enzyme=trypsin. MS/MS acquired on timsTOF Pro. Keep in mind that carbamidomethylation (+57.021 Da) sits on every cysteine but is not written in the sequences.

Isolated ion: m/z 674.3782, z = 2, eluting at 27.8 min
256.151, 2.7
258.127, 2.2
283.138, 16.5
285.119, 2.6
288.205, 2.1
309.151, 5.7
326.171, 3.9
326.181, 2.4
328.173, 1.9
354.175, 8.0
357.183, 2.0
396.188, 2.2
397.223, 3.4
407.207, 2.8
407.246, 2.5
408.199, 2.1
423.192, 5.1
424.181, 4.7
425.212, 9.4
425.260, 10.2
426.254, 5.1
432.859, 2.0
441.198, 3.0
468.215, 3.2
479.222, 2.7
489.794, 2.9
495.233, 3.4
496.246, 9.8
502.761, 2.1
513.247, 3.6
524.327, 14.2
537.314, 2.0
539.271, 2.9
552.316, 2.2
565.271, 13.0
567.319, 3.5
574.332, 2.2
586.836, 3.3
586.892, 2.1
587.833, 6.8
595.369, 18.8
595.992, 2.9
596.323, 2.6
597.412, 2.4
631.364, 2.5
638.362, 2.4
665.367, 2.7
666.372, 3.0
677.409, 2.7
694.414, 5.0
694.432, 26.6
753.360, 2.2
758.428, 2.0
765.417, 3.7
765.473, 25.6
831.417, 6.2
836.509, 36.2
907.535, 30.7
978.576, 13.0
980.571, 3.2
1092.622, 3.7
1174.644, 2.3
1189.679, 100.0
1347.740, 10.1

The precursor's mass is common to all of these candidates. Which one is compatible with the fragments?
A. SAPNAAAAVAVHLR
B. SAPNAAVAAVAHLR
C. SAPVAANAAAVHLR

The answer is A. b and y ion matches: 12 for A, 9 for B and 7 for C.

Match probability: 0.99
Assigned peaks: 283.138 int(APN); 288.205 y(2); 354.175 int(APNA); 423.192 b(5)-H2O; 424.181 b(5)-NH3; 425.212 int(PNAAA); 425.260 y(3); 489.794 y(10)²⁺; 496.246 int(PNAAAA); 524.327 y(4); 565.271 b(7)-H2O; 586.836 y(12)-NH3²⁺; 595.369 y(5); 665.367 prec-H2O²⁺; 677.409 y(6)-NH3; 694.432 y(6); 765.473 y(7); 836.509 y(8); 907.535 y(9); 978.576 y(10); 1092.622 y(11); 1189.679 y(12); 1347.740 prec